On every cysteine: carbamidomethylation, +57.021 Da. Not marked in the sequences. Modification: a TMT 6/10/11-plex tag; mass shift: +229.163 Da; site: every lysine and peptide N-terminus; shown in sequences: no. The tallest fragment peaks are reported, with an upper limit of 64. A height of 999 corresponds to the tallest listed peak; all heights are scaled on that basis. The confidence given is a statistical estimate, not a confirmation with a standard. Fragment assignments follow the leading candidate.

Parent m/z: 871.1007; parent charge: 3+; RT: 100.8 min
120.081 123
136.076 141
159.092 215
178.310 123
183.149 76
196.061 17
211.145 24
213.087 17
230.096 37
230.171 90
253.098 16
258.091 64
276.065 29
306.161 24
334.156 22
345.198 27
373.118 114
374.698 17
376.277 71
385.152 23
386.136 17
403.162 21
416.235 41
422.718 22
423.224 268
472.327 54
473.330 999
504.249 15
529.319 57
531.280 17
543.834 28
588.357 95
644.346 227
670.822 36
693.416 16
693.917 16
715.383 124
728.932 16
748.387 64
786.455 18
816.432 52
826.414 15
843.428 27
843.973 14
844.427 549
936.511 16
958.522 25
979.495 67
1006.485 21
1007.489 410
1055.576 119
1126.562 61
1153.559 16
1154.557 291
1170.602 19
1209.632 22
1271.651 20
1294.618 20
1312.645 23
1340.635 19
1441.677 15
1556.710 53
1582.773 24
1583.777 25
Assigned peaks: 376.277: y1 | 473.330: y2 | 588.357: y3 | 748.387: y4 | 374.698: y4^2 | 423.224: y5^2 | 958.522: y6 | 1055.576: y7 | 1170.602: y8 | 1271.651: y9 | 345.198: b1 | 416.235: b2 | 529.319: b3 | 644.346: b4 | 715.383: b5 | 844.427: b6 | 1007.489: b7 | 1154.557: b8 | 1340.635: b9 | 1441.677: b10 | 1556.710: b11 | 826.414: b6-H2O | 816.432: a6 | 979.495: a7 | 1126.562: a8 | 1312.645: a9 | 183.149: internal PL-CO | 211.145: internal PL | 213.087: internal DP | 230.096: internal PC-CO | 258.091: internal PC | 276.065: internal CD | 306.161: internal FW-CO | 334.156: internal FW | 373.118: internal PCD | 385.152: internal WTD-H2O | 403.162: internal WTD | 120.081: Imm-F | 136.076: Imm-Y | 159.092: Imm-W | 230.171: whole tag
Peptide call: DALDAEYFWTDPLPCDPK, 99%
Mods: only the fixed ones; Calculated monoisotopic mass: 2610.2718 Da; Mass error: +3.2 ppm; Explained intensity: 89%; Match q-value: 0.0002; Neutral mass: 2610.280 Da

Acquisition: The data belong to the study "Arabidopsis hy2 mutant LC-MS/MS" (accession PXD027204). Derived from Arabidopsis thaliana. Seedlings lysed in urea/SDS buffer, FASP digestion, TMT6 labelling, offline pre-fractionation on Ultimate 3000, nano-LC-MS/MS on Orbitrap Fusion Lumos with EASY-nLC; Proteome Discoverer 2.1 and Scaffold Q+. Recorded for this sample: strain: Col-4; material: seedlings; genotype: wild type; medium: half-strength Murashige and Skoog, 1% sucrose, agar; fraction: 5. Proteins were proteolysed with trypsin. Setup: Orbitrap Fusion Lumos, HCD.